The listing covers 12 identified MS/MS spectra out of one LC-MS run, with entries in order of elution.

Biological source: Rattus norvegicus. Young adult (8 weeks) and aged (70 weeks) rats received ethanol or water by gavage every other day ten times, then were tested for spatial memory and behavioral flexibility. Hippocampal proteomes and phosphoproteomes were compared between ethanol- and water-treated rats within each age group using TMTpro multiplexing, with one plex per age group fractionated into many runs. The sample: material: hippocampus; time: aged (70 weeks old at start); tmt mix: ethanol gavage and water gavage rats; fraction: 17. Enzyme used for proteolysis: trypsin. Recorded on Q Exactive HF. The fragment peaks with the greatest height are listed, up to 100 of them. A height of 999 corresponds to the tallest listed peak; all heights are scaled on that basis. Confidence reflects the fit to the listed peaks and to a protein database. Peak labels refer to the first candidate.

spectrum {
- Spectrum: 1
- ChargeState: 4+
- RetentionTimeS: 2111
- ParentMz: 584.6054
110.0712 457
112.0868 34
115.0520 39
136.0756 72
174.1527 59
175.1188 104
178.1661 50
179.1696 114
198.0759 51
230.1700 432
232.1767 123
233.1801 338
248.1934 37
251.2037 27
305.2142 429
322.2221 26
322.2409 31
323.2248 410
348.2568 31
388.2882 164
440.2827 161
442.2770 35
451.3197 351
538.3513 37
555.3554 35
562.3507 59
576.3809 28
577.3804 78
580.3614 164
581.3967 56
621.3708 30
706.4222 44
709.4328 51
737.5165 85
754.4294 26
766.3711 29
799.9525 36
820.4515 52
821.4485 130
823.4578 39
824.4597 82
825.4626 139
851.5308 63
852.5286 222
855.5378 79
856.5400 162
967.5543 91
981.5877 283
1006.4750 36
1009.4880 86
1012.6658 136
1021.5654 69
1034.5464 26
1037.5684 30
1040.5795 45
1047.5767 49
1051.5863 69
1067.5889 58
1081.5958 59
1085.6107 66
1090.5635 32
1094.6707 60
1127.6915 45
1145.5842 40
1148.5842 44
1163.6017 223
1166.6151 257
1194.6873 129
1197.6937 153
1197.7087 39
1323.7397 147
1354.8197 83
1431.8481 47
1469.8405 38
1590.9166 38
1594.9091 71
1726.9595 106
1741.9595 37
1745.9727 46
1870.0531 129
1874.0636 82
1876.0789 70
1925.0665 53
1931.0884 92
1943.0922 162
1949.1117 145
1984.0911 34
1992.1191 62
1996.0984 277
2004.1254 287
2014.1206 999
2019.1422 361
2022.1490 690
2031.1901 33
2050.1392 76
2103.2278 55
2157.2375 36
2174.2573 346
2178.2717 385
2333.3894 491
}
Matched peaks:
- intact tag, 305.2142
- y1, 451.3197
- b3, 981.5877
- y2, 580.3614
- b6, 1323.7397
- y3, 1012.6658
- b1, 737.5165
- y6, 1354.8197
- b4, 1094.6707
- y2-H2O, 562.3507
- y4, 1127.6915
- y7, 1469.8405
- y8²⁺, 799.9525
- y5²⁺, 621.3708
Candidate peptides: {"[TMTpro]-K[TMTpro]EDLNDK[TMTpro]EK[TMTpro]": "probable"}
Share of listed intensity explained: 15%
Bond coverage: 8 of 8
Precursor neutral mass: 2334.392 Da
Order not fixed by the main ion series: none

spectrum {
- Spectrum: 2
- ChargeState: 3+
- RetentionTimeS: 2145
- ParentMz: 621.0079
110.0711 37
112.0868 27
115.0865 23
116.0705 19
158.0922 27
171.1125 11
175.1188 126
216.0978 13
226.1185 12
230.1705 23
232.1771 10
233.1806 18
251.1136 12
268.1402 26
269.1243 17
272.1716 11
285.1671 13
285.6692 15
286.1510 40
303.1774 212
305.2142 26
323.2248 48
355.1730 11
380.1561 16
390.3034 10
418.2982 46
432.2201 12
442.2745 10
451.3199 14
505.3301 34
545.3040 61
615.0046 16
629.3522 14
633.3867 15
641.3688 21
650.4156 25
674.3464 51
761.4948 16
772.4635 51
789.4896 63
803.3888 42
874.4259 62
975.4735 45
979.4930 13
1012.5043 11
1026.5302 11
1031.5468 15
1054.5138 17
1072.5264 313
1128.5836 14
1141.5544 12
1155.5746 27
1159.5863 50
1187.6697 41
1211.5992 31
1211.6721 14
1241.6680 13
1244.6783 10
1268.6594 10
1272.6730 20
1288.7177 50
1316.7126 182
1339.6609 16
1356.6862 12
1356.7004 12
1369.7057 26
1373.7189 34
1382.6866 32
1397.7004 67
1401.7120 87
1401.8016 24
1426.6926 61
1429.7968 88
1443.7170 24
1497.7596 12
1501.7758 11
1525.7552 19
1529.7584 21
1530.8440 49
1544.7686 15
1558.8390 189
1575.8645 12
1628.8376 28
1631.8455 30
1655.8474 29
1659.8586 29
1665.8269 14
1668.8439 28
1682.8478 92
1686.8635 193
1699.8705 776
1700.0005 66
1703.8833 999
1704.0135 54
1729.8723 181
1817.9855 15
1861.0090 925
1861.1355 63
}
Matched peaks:
- p, 1861.0090
- y9, 1072.5264
- y2, 303.1774
- b11, 1558.8390
- b9, 1316.7126
- y1, 175.1188
- b10, 1429.7968
- b4, 789.4896
- y7, 874.4259
- y12-NH3, 1426.6926
- y4, 545.3040
- b4-NH3, 772.4635
- y5, 674.3464
- a9, 1288.7177
- a11, 1530.8440
- b1, 418.2982
- y8, 975.4735
- y6, 803.3888
- b8, 1187.6697
- y2-NH3, 286.1510
- b2, 505.3301
- y10-NH3, 1211.5992
- Imm-R-NH3, 112.0868
- y1-NH3, 158.0922
- intact tag, 305.2142
- y12, 1443.7170
- a10, 1401.8016
- y9-H2O, 1054.5138
- y11-NH3, 1339.6609
- a4, 761.4948
- p-H2O³⁺, 615.0046
- b3, 633.3867
- y2-H2O, 285.1671
- y3, 432.2201
- y11, 1356.6862
- a1, 390.3034
Candidate peptides: {"[TMTpro]-LSQRPTAEELEQR": "confident"}
Share of listed intensity explained: 46%
Bond coverage: 12 of 12
Precursor neutral mass: 1860.002 Da
Order not fixed by the main ion series: none

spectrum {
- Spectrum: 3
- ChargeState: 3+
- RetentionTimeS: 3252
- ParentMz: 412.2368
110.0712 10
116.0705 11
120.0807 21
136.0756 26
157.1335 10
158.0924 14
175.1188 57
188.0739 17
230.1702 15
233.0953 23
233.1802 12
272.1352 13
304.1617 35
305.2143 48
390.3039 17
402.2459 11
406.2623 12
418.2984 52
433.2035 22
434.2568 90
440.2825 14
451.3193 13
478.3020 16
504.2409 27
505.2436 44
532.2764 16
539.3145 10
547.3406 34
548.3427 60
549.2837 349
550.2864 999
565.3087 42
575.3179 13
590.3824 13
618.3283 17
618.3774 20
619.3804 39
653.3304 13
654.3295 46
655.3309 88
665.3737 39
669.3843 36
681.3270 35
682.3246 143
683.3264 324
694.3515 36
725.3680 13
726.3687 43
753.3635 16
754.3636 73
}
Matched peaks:
- y1, 175.1188
- b1, 418.2984
- intact tag, 305.2143
- y2, 304.1617
- b2, 547.3406
- y4, 504.2409
- y3, 433.2035
- b3, 618.3774
- a1, 390.3039
- y1-NH3, 158.0924
- a3, 590.3824
Candidate peptides: {"[TMTpro]-LEALAEER": "probable"}
Share of listed intensity explained: 11%
Bond coverage: 7 of 7
Precursor neutral mass: 1233.689 Da
Order not fixed by the main ion series: none

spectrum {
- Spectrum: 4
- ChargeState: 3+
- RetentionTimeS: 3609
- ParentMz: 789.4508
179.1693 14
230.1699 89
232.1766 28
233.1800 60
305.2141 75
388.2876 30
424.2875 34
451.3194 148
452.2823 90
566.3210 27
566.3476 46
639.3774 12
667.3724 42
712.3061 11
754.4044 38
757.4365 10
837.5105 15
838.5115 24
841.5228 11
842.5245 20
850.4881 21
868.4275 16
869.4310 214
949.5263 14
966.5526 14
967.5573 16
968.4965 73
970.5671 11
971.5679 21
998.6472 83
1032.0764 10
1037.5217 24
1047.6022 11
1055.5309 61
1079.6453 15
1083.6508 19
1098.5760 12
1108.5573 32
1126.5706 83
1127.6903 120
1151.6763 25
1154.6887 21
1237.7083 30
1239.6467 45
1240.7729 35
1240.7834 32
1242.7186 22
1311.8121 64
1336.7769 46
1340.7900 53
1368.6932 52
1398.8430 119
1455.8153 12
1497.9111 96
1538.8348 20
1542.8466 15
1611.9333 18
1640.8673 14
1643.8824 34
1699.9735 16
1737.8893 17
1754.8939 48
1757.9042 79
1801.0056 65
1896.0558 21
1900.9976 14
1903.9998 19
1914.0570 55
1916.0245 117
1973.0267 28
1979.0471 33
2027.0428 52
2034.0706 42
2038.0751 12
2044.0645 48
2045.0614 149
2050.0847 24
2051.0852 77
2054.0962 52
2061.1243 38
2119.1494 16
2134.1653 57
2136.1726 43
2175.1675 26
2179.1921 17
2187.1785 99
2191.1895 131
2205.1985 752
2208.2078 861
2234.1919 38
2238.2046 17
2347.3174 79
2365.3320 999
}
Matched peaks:
- b5, 869.4310
- y1, 451.3194
- y4, 1127.6903
- y7, 1398.8430
- b12, 1916.0245
- y8, 1497.9111
- b1, 452.2823
- b8, 1126.5706
- y3, 998.6472
- intact tag, 305.2141
- b6, 968.4965
- b11, 1801.0056
- y6, 1311.8121
- b7, 1055.5309
- b10, 1368.6932
- y2, 566.3476
- b9, 1239.6467
- b3, 667.3724
- b4, 754.4044
- y5, 1240.7729
- a1, 424.2875
- b8-H2O, 1108.5573
- b2, 566.3210
- b7-H2O, 1037.5217
- y10²⁺, 850.4881
- y10, 1699.9735
- a3, 639.3774
- a8, 1098.5760
Candidate peptides: {"[TMTpro]-FNTSDVSAIEK[TMTpro]DK[TMTpro]": "confident"}
Share of listed intensity explained: 28%
Bond coverage: 12 of 12
Precursor neutral mass: 2365.331 Da
Order not fixed by the main ion series: none

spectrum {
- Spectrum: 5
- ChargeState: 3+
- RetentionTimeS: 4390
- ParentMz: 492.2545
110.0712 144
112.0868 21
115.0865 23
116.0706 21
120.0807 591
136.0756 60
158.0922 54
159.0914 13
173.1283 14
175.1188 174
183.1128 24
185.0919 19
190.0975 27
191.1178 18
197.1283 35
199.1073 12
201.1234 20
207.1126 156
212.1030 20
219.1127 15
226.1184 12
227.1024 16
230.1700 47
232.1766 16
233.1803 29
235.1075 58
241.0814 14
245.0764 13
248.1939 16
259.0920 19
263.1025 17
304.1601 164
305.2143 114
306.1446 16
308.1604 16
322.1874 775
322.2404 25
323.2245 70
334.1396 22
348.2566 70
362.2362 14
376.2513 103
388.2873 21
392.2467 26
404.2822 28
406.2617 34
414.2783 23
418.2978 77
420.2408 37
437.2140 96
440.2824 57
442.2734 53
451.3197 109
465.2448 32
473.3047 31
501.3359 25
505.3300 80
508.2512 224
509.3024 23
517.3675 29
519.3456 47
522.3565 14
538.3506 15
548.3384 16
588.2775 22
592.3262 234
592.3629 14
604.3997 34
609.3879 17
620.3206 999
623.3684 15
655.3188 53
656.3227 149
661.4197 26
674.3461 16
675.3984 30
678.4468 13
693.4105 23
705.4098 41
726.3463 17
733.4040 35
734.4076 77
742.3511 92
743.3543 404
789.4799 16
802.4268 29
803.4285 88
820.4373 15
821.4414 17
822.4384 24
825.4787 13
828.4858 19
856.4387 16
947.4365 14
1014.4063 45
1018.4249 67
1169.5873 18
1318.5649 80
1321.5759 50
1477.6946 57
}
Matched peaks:
- b3, 620.3206
- y2, 322.1874
- Imm-F, 120.0807
- a3, 592.3262
- y4, 508.2512
- y1, 175.1188
- SF-CO internal, 207.1126
- intact tag, 305.2143
- b1, 376.2513
- y3, 437.2140
- y6, 742.3511
- a1, 348.2566
- SF internal, 235.1075
- y1-NH3, 158.0922
- y5, 655.3188
- a4, 705.4098
- b4, 733.4040
- b5-H2O, 802.4268
- IS-H2O internal, 183.1128
- FAD internal, 334.1396
- Imm-R-NH3, 112.0868
- IS internal, 201.1234
- DF internal, 263.1025
- SFA internal, 306.1446
- b5, 820.4373
- y3²⁺, 219.1127
- IS-CO internal, 173.1283
- DE internal, 245.0764
Candidate peptides: {"[TMTpro]-ADEISFADFR": "confident"}
Share of listed intensity explained: 58%
Bond coverage: 8 of 9
Precursor neutral mass: 1473.742 Da
Order not fixed by the main ion series: D2-E3

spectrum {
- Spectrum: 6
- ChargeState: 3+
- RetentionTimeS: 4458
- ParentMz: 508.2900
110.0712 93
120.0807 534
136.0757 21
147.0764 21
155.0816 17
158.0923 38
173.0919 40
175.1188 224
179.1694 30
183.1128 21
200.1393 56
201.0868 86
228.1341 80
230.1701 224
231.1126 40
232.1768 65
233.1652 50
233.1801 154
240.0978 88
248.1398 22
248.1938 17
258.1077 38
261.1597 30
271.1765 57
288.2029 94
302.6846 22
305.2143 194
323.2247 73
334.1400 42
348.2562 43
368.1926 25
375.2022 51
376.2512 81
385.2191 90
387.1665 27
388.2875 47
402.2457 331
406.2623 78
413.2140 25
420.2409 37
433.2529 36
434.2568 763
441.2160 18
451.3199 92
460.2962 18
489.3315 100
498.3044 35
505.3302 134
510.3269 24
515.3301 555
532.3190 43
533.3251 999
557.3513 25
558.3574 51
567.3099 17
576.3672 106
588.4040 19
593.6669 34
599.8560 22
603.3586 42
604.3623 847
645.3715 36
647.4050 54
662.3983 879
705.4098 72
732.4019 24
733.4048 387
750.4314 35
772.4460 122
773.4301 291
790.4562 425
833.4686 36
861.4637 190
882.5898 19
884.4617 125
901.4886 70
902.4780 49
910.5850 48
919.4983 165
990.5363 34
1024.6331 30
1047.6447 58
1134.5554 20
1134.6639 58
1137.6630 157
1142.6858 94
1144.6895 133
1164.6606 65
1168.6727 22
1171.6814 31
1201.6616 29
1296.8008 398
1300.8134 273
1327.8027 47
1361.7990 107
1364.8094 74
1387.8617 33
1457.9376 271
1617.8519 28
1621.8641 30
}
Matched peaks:
- b2, 533.3251
- y5, 662.3983
- b3, 604.3623
- b1, 434.2568
- y4, 515.3301
- Imm-F, 120.0807
- y6, 790.4562
- b4, 733.4048
- y3, 402.2457
- y6-NH3, 773.4301
- y1, 175.1188
- intact tag, 305.2143
- b5, 861.4637
- y7, 919.4983
- a2, 505.3302
- a3, 576.3672
- y2, 288.2029
- y3-NH3, 385.2191
- EQ-H2O internal, 240.0978
- AE internal, 201.0868
- LN internal, 228.1341
- a1, 406.2623
- a4, 705.4098
- y7-H2O, 901.4886
- y2-NH3, 271.1765
- LN-CO internal, 200.1393
- FLN internal, 375.2022
- FL-CO internal, 233.1652
- y7-NH3, 902.4780
- AE-CO internal, 173.0919
- y1-NH3, 158.0923
- EQ internal, 258.1077
- a5, 833.4686
- y5-NH3, 645.3715
- y4-NH3, 498.3044
- y8, 990.5363
- FL internal, 261.1597
Candidate peptides: {"[TMTpro]-EVAEQFLNIR": "confident"}
Share of listed intensity explained: 67%
Bond coverage: 9 of 9
Precursor neutral mass: 1521.848 Da
Order not fixed by the main ion series: none

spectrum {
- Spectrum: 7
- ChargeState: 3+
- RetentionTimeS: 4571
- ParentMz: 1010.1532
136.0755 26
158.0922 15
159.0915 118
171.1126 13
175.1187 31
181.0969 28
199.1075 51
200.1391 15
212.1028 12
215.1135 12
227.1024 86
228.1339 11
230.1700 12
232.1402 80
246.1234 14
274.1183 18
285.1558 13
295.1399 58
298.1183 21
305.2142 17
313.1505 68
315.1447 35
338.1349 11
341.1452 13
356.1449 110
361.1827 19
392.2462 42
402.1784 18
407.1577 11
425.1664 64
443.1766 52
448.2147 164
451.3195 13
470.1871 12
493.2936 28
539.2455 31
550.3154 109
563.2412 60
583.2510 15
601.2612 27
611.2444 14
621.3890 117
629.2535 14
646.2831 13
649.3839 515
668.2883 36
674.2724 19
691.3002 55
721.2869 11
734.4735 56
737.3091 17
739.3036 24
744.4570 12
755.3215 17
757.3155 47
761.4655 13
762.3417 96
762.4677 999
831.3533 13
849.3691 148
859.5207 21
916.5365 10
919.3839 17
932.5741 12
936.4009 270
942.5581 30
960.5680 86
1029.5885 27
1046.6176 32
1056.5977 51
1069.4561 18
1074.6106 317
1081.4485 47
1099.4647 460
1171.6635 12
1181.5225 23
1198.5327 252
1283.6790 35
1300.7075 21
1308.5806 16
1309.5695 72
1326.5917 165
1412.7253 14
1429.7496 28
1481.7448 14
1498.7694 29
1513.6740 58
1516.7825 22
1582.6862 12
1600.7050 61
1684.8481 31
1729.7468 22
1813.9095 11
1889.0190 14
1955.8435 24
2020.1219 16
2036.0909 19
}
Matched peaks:
- b5, 762.4677
- b4, 649.3839
- y10, 1099.4647
- b8, 1074.6106
- y9, 936.4009
- y11, 1198.5327
- y12, 1326.5917
- y4, 448.2147
- y8, 849.3691
- Imm-W, 159.0915
- a4, 621.3890
- PEE internal, 356.1449
- b3, 550.3154
- y7, 762.3417
- b7, 960.5680
- PE internal, 227.1024
- y2, 232.1402
- y12-NH3, 1309.5695
- PTN internal, 313.1505
- y5, 563.2412
- PTN-H2O internal, 295.1399
- a5, 734.4735
- y6, 691.3002
- PEES internal, 443.1766
- b8-H2O, 1056.5977
- PT internal, 199.1075
- y10-H2O, 1081.4485
- PEESWQ internal, 757.3155
- b1, 392.2462
- PTNPEE internal, 668.2883
- WQ internal, 315.1447
- b10-NH3, 1283.6790
- a8, 1046.6176
- y1, 175.1187
- PTNPE internal, 539.2455
- b13-H2O, 1684.8481
- b7-H2O, 942.5581
- b12-H2O, 1498.7694
- y3²⁺, 181.0969
- b2, 493.2936
- b11, 1429.7496
- Imm-Y, 136.0755
- b12, 1516.7825
- b6, 859.5207
- b10, 1300.7075
- y3, 361.1827
- y6-NH3, 674.2724
- SWQ internal, 402.1784
- SW internal, 274.1183
- intact tag, 305.2142
- y12-H2O, 1308.5806
- y1-NH3, 158.0922
- QV-CO internal, 200.1391
- b11-NH3, 1412.7253
- PEESW internal, 629.2535
- SW-CO internal, 246.1234
- NPE internal, 341.1452
- y8-H2O, 831.3533
- PT-CO internal, 171.1126
- b5-H2O, 744.4570
- NP internal, 212.1028
- b9, 1171.6635
- NPEE internal, 470.1871
- y14-NH3, 1582.6862
- y2-NH3, 215.1135
- a7, 932.5741
- QV internal, 228.1339
- YSS internal, 338.1349
Candidate peptides: {"[TMTpro]-STGVLPTNPEESWQVYSSAQDSEGR": "confident"}
Share of listed intensity explained: 90%
Bond coverage: 24 of 24
Precursor neutral mass: 3027.438 Da
Order not fixed by the main ion series: none

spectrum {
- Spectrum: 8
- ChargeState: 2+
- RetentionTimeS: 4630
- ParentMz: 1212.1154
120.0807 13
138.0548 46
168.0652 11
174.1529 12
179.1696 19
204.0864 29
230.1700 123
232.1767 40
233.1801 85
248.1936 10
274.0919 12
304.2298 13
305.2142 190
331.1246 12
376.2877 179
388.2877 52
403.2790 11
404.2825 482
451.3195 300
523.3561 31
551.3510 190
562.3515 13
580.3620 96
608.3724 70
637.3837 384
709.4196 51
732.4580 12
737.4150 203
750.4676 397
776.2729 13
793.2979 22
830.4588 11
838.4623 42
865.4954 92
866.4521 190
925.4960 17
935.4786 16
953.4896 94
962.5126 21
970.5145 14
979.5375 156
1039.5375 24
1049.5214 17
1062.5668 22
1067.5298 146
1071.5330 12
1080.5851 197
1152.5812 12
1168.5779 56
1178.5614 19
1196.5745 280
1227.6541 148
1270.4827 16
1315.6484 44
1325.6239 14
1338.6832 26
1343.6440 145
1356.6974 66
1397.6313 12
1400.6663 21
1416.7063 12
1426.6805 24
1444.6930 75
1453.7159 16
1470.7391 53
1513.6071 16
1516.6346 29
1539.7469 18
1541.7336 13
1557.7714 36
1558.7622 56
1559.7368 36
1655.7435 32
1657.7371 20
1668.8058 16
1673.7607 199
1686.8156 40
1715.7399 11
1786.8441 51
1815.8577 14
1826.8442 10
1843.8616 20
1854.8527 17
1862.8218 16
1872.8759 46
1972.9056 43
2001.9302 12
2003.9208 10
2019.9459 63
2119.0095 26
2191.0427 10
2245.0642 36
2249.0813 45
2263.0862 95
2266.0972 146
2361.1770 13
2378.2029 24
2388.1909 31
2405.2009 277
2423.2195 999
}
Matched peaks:
- p, 2423.2195
- b1, 404.2825
- y4, 750.4676
- y3, 637.3837
- y1, 451.3195
- b8, 1196.5745
- b4, 737.4150
- b12, 1673.7607
- y7, 1080.5851
- intact tag, 305.2142
- b5, 866.4521
- b2, 551.3510
- a1, 376.2877
- y6, 979.5375
- y8, 1227.6541
- b7, 1067.5298
- b9, 1343.6440
- y2, 580.3620
- b6, 953.4896
- y5, 865.4954
- b10, 1444.6930
- b3, 608.3724
- y9, 1356.6974
- y15, 2019.9459
- y11+i, 1558.7622
- a8, 1168.5779
- y10, 1470.7391
- b13, 1786.8441
- a4, 709.4196
- y14, 1872.8759
- a9, 1315.6484
- b15, 1972.9056
- a5, 838.4623
- y12, 1686.8156
- y11, 1557.7714
- b12-H2O, 1655.7435
- a2, 523.3561
- y9-H2O, 1338.6832
- a7, 1039.5375
- b10-H2O, 1426.6805
- y7-H2O, 1062.5668
- y6-NH3, 962.5126
- b14, 1843.8616
- b8-H2O, 1178.5614
- y11-H2O, 1539.7469
- a6, 925.4960
- b7-H2O, 1049.5214
- y14-H2O, 1854.8527
- y10-NH3, 1453.7159
- y12-H2O, 1668.8058
- b6-H2O, 935.4786
- b9-H2O, 1325.6239
- y13, 1815.8577
- Imm-F, 120.0807
- y2-H2O, 562.3515
- y4-H2O, 732.4580
- ESN internal, 331.1246
- y15-H2O, 2001.9302
- b14-NH3, 1826.8442
Candidate peptides: {"[TMTpro]-VFGEESNEFTNDLGEK[TMTpro]": "confident"}
Share of listed intensity explained: 81%
Bond coverage: 15 of 15
Precursor neutral mass: 2422.216 Da
Order not fixed by the main ion series: none

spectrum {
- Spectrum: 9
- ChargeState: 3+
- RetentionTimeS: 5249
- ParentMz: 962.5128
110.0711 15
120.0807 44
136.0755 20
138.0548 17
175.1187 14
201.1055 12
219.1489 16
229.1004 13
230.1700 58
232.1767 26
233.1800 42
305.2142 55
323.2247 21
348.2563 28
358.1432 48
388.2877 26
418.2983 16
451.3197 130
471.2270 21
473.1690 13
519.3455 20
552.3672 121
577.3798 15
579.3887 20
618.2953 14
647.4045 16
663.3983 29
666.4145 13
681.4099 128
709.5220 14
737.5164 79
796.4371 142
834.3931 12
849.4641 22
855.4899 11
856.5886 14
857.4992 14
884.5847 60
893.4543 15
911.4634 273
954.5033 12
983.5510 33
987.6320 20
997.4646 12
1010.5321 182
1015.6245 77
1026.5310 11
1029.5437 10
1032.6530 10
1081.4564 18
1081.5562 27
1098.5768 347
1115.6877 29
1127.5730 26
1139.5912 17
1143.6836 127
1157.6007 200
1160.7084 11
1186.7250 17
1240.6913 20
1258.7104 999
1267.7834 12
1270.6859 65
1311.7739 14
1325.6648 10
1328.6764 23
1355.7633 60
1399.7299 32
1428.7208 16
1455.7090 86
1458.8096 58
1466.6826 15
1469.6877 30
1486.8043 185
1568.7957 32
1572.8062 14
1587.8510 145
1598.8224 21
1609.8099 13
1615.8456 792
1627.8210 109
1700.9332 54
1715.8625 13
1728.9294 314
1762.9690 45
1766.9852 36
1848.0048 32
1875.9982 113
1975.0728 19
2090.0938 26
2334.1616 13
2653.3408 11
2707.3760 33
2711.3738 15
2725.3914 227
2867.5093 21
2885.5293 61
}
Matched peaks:
- b5, 1258.7104
- b8, 1615.8456
- b9, 1728.9294
- y5, 911.4634
- y7, 1157.6007
- b7, 1486.8043
- y6, 1010.5321
- a8, 1587.8510
- y4, 796.4371
- y1, 451.3197
- y3, 681.4099
- b4, 1143.6836
- y2, 552.3672
- b10, 1875.9982
- y11, 1627.8210
- b1, 737.5164
- b3, 1015.6245
- y8, 1270.6859
- p, 2885.5293
- b2, 884.5847
- b6, 1355.7633
- a7, 1458.8096
- intact tag, 305.2142
- a9, 1700.9332
- PME internal, 358.1432
- Imm-F, 120.0807
- a10, 1848.0048
- y9, 1399.7299
- y3-H2O, 663.3983
- a4, 1115.6877
- b12, 2090.0938
- b8-NH3, 1598.8224
- PMEI internal, 471.2270
- a3, 987.6320
- b5-H2O, 1240.6913
- b11, 1975.0728
- y7-H2O, 1139.5912
- y5-H2O, 893.4543
- a2, 856.5886
- PMEIF internal, 618.2953
- a1, 709.5220
- PM internal, 229.1004
- DPME internal, 473.1690
- y11-H2O, 1609.8099
- b14, 2334.1616
- PM-CO internal, 201.1055
Candidate peptides: {"[TMTpro]-K[TMTpro]FMQDPMEIFVDDETK[TMTpro]": "confident"}
Share of listed intensity explained: 75%
Bond coverage: 15 of 15
Precursor neutral mass: 2884.517 Da
Order not fixed by the main ion series: none

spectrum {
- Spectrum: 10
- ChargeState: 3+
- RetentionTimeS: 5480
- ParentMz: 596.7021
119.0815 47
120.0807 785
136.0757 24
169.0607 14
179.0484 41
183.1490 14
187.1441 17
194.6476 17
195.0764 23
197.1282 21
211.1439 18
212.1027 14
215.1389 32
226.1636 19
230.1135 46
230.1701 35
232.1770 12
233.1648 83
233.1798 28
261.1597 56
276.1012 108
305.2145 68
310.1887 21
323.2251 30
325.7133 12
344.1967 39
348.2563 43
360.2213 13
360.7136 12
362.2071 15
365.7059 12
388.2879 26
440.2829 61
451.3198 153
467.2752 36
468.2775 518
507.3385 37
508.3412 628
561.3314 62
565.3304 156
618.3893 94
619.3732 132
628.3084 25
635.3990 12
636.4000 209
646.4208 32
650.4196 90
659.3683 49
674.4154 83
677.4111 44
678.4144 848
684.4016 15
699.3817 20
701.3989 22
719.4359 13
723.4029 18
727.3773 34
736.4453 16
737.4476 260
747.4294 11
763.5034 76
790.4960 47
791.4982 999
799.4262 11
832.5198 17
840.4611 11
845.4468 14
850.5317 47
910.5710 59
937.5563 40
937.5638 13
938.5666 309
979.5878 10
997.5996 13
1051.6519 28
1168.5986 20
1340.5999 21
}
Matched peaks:
- b4, 791.4982
- b3, 678.4144
- Imm-F, 120.0807
- y2, 508.3412
- b1, 468.2775
- b5, 938.5666
- y4, 737.4476
- y3, 636.4000
- b2, 565.3304
- y1, 451.3198
- y3-NH3, 619.3732
- y3-H2O, 618.3893
- a3, 650.4196
- LF-CO internal, 233.1648
- a4, 763.5034
- intact tag, 305.2145
- a1, 440.2829
- a5, 910.5710
- LF internal, 261.1597
- y5, 850.5317
- TQ internal, 230.1135
- FLT-H2O internal, 344.1967
- LT internal, 215.1389
- b6, 1051.6519
- Imm-Y, 136.0757
- y3-NH3²⁺, 310.1887
- LT-H2O internal, 197.1282
- y1²⁺, 226.1636
- PI internal, 211.1439
- LT-CO internal, 187.1441
- y5-H2O, 832.5198
- FLT internal, 362.2071
- PI-CO internal, 183.1490
- TQ-H2O internal, 212.1027
- y6, 997.5996
- y4-H2O, 719.4359
- y4-H2O²⁺, 360.2213
- y4-NH3²⁺, 360.7136
- y6-H2O, 979.5878
Candidate peptides: {"[TMTpro]-YPILFLTQGK[TMTpro]": "confident"}
Share of listed intensity explained: 84%
Bond coverage: 9 of 9
Precursor neutral mass: 1787.084 Da
Order not fixed by the main ion series: none

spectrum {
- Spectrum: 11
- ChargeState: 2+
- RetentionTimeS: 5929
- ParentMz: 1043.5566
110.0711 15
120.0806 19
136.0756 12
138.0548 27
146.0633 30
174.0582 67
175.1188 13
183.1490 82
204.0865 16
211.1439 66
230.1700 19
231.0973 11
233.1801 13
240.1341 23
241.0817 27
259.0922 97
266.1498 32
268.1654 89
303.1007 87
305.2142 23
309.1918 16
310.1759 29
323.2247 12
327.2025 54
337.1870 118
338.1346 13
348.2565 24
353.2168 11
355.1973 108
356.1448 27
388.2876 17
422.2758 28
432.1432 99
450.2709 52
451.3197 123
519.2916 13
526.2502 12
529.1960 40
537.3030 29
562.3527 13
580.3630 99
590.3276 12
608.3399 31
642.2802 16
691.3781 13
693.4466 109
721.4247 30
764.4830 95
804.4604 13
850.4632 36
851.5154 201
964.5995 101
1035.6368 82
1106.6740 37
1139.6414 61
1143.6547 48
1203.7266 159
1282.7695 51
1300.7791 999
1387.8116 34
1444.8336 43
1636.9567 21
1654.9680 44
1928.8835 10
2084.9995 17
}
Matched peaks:
- y10, 1300.7791
- y5, 851.5154
- y9, 1203.7266
- y1, 451.3197
- PPAA internal, 337.1870
- y3, 693.4466
- PLGS internal, 355.1973
- y6, 964.5995
- b3, 432.1432
- y2, 580.3630
- EE internal, 259.0922
- y4, 764.4830
- PLG internal, 268.1654
- b2, 303.1007
- y7, 1035.6368
- PL-CO internal, 183.1490
- b1, 174.0582
- PL internal, 211.1439
- PPAAL internal, 450.2709
- y10-H2O, 1282.7695
- y14, 1654.9680
- y12, 1444.8336
- b4, 529.1960
- y8, 1106.6740
- y11, 1387.8116
- PPA internal, 266.1498
- a1, 146.0633
- PPAALS internal, 537.3030
- EE-H2O internal, 241.0817
- EEP internal, 356.1448
- intact tag, 305.2142
- PAA internal, 240.1341
- y14-H2O, 1636.9567
- b5, 642.2802
- EEP-H2O internal, 338.1346
- y2-H2O, 562.3527
- PAAL internal, 353.2168
- EE-CO internal, 231.0973
Candidate peptides: {"[Acetyl]-MEEPLGSPPAALSALEK[TMTpro]": "confident"}
Share of listed intensity explained: 85%
Bond coverage: 16 of 16
Precursor neutral mass: 2085.099 Da
Order not fixed by the main ion series: none

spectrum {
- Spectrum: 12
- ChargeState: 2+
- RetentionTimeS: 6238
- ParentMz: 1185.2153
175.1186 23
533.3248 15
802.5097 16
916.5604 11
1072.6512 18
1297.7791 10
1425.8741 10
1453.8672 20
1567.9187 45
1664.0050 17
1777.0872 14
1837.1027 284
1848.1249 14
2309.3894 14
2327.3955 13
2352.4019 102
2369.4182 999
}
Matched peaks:
- p, 2369.4182
- y17, 1837.1027
- y15, 1567.9187
- y1, 175.1186
- b11, 1453.8672
- y10, 1072.6512
- b13, 1664.0050
- b4, 802.5097
- b2, 533.3248
- b15, 1848.1249
- b14, 1777.0872
- y8, 916.5604
- b9, 1297.7791
- a11, 1425.8741
Candidate peptides: {"[TMTpro]-IDLRPVLGEGVPILASFLR": "probable"}
Share of listed intensity explained: 92%
Bond coverage: 8 of 18
Precursor neutral mass: 2368.416 Da
Order not fixed by the main ion series: I1-D2, L3-R4, P5-E9, G10-V11, P12-I13, S16-L18